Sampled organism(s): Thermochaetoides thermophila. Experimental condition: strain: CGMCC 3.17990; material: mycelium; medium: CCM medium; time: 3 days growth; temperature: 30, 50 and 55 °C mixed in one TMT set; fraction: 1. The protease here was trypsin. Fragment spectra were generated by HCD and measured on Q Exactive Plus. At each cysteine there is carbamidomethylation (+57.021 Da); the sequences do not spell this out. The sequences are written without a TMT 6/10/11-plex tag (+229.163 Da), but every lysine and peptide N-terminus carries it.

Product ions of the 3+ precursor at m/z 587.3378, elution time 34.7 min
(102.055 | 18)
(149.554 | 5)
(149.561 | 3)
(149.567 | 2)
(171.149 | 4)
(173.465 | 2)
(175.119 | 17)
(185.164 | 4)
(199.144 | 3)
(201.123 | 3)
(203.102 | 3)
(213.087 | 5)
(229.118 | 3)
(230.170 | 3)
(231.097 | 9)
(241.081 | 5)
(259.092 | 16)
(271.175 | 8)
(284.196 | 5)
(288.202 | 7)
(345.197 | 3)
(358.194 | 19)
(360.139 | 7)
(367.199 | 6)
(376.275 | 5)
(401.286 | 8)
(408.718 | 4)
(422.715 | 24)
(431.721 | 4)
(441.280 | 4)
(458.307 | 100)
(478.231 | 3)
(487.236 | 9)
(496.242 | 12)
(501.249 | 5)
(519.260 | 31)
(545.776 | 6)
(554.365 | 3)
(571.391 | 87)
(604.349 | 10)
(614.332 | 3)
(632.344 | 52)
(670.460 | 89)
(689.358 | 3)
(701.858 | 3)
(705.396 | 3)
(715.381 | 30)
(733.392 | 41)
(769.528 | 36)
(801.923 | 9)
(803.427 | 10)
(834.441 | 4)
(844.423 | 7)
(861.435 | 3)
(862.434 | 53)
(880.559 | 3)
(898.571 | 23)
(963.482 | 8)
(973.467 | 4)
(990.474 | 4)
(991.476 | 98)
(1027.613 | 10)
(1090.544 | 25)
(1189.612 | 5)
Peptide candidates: {"DSSLTEEVVLGLLR": 0.99}
Mods: only the fixed ones | Theoretical neutral mass: 1758.9930 Da | Precursor error: -0.8 ppm | Backbone bonds with an ion: 12 of 13 | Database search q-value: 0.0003 | Protein: Serine/threonine-protein phosphatase 2A 56 kDa regulatory subunit (CTHT_0061290, G0SF98) | Position in protein: 445-458 | Protein's organism: Chaetomium thermophilum | Precursor neutral mass: 1758.992 Da
Matched peaks: y4 (458.307) | b7 (991.476) | y6 (670.460) | y5 (571.391) | b6 (862.434) | b4 (632.344) | b5 (733.392) | y7 (769.528) | b3 (519.260) | b5-H2O (715.381) | b8 (1090.544) | y8 (898.571) | imm. E (102.055) | y1 (175.119) | internal EE (259.092) | y9 (1027.613) | a4 (604.349) | internal TE (231.097) | y3 (401.286) | y2-NH3 (271.175) | a7 (963.482) | internal TEE (360.139) | b6-H2O (844.423) | y2 (288.202) | internal EE-H2O (241.081) | b9 (1189.612) | b3-H2O (501.249) | internal TE-H2O (213.087) | internal LGL (284.196) | y4-NH3 (441.280) | a6 (834.441) | b7-H2O (973.467) | internal VV-CO (171.149) | b4-H2O (614.332) | tag ion (230.170) | internal TE-CO (203.102) | a5 (705.396) | y8-H2O (880.559) | y5-NH3 (554.365) | internal SL (201.123) | internal VV (199.144) | b1 (345.197) | internal EV (229.118)